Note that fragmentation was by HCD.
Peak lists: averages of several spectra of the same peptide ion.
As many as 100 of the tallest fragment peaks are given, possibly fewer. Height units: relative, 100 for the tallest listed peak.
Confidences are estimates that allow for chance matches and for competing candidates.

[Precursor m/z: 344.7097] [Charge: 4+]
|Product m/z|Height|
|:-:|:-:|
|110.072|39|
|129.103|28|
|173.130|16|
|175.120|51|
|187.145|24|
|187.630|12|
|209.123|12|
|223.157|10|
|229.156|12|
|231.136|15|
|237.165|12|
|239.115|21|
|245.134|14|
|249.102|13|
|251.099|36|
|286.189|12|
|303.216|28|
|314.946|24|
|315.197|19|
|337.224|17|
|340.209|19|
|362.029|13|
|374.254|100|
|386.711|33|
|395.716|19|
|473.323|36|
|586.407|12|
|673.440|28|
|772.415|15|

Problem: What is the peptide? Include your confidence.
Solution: THLHTLSLVAKR
Chance of being right: 0.99

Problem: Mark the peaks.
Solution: 175.120 y_1; 303.216 y_2; 374.254 y_3; 187.630 y_3^2+; 473.323 y_4; 237.165 y_4^2+; 586.407 y_5; 673.440 y_6; 337.224 y_6^2+; 239.115 b_2; 245.134 b_4^2+; 395.716 b_7^2+; 286.189 y_2-NH3; 772.415 b_7-H2O; 386.711 b_7-H2O^2+; 340.209 prec-H2O^4+; 110.072 imm H

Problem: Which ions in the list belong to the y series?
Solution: y1, y2, y3, y4, y5 and y6.